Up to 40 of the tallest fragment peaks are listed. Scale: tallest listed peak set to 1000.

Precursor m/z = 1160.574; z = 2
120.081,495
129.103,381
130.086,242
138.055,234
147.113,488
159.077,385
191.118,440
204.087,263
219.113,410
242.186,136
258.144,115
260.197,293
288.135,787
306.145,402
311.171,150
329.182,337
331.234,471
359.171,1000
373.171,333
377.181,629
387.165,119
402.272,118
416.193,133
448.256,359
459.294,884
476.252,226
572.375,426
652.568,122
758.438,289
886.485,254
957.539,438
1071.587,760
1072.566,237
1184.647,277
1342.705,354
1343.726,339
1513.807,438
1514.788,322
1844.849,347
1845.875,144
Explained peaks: 147.113: y1 +K, 260.197: y2 +L, 331.234: y3 +A, 402.272: y4 +A, 459.294: y5 +G, 572.375: y6 +L, 758.438: y7 +E(cam), 886.485: y8 +Q, 957.539: y9 +A, 1071.587: y10 +N, 1184.647: y11 +I, 1513.807: y15, 219.113: b2 +AF, 306.145: b3 +S, 377.181: b4 +A, 476.252: b5 +V, 129.103: y1-H2O, 130.086: y1-NH3, 242.186: y2-H2O, 288.135: b3-H2O, 359.171: b4-H2O, 1844.849: b18-NH3, 191.118: a2, 448.256: a5, 159.077: internal-SA, 258.144: internal-SAV, 311.171: internal-TIN-H2O, 329.182: internal-TIN, 373.171: internal-SAVD, 120.081: immonium F
Putative peptide: AFSAVDTDGNGTINAQE(cam)LGAALK [0.90]
Calculated monoisotopic mass: 2319.1343 Da
Explained intensity: 84%
Backbone bonds with an ion: 16 of 22
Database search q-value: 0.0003
Source protein: Calmodulin-like protein 5 (CALML5, Q9NZT1)
Location: 16-38
Protein's organism: Homo sapiens
Measured neutral mass: 2319.133 Da

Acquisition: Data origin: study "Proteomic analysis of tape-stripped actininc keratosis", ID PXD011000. Derived from Homo sapiens. The sample: material: skin stratum corneum (tape strip); clinical group: actinic keratosis lesion. For digestion, trypsin was used. Mass spectrometer: Q Exactive. Fragmentation method: HCD.